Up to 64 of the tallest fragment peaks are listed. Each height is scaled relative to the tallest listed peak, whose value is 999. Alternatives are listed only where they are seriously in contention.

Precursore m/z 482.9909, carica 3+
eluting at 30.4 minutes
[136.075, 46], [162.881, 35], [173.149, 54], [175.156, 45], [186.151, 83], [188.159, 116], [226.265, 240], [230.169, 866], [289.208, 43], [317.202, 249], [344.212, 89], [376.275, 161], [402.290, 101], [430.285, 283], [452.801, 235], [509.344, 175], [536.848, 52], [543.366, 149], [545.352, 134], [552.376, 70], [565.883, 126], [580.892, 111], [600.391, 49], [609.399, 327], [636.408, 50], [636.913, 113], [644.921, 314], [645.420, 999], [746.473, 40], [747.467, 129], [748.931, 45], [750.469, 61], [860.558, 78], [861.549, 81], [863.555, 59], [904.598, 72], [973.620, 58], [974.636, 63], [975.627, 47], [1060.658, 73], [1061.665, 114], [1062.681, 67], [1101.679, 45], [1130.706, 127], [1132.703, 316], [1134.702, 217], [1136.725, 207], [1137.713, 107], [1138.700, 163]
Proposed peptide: (tmt)-SILGNK(tmt)K(tmt)
ID confidence: secure
Precursor mass error: -2.0 ppm; Source protein: Zinc finger protein 132 (ZNF132, P52740); Protein positions: 277-283; Protein's organism: Homo sapiens; Precursor neutral mass: 1445.951 Da
Peak assignments: 230.169 -> whole tag | 289.208 -> a1 | 317.202 -> b1 | 376.275 -> y1 | 402.290 -> a2 | 430.285 -> b2 | 452.801 -> y4^2+ | 509.344 -> y5^2+ | 543.366 -> b3 | 565.883 -> y6^2+ | 600.391 -> b4 | 904.598 -> y4

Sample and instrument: Species: Homo sapiens. Sample conditions: strain: SaOS-2; material: osteosarcoma cells; tmt mix: MST4 overexpression and empty vector control, three replicates each. Proteins were subjected to digestion with trypsin. Spectra were recorded on Orbitrap Fusion using HCD fragmentation.